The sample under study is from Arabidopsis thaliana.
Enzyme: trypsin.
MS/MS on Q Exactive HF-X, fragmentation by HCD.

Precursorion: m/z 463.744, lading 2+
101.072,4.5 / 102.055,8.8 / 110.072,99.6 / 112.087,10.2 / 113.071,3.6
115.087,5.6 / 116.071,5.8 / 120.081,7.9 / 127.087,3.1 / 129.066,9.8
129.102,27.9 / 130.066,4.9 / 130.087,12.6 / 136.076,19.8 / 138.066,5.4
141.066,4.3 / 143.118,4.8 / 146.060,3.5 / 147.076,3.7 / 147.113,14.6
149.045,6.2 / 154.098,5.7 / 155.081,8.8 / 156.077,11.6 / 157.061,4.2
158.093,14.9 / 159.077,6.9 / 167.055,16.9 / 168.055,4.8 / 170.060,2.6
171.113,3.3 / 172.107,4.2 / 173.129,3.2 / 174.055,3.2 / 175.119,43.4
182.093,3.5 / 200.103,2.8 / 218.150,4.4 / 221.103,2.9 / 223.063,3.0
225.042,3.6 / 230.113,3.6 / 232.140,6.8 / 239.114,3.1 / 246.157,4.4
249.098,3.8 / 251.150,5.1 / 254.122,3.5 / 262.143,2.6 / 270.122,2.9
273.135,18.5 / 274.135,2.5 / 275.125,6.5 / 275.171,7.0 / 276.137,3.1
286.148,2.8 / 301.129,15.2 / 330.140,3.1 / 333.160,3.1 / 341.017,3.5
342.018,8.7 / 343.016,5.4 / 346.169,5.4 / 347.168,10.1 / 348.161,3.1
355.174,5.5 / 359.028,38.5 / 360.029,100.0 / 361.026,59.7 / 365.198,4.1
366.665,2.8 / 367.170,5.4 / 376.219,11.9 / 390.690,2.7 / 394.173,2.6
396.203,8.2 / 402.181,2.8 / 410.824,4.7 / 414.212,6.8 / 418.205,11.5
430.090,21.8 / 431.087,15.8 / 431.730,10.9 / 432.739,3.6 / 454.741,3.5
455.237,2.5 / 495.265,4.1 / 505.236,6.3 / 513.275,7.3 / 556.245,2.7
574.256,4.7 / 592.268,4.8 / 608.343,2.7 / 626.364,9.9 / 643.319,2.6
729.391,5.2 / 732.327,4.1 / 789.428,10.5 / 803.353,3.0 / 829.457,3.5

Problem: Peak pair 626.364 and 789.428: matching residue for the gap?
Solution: gap=163.064; residue=tyrosine (Y); residue mass=163.063

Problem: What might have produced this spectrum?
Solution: HYLHTGAK [99%]

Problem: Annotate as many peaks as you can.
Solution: {"H immonium": 110.072, "y1-H2O": 129.102, "y1-NH3": 130.087, "Y immonium": 136.076, "y1": 147.113, "y2": 218.150, "int. TGA": 230.113, "a2": 273.135, "y3": 275.171, "b4++": 276.137, "b2": 301.129, "b6-H2O++": 346.169, "b6++": 355.174, "int. HTGA": 367.170, "y4": 376.219, "b7++": 390.690, "b3-H2O": 396.203, "b3": 414.212, "precursor-H2O++": 454.741, "precursor-NH3++": 455.237, "y5-H2O": 495.265, "y5": 513.275, "y6": 626.364, "y7": 789.428}

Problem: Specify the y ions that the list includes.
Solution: y1, y2, y3, y4, y5, y6 and y7.

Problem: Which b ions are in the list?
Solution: b2, b3, b4, b6 and b7.

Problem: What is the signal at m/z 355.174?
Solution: The peak at m/z 355.174 is the ion b6++, which here means the first 6 residues (HYLHTG), charge 2+.

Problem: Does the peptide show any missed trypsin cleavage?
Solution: The peptide contains none.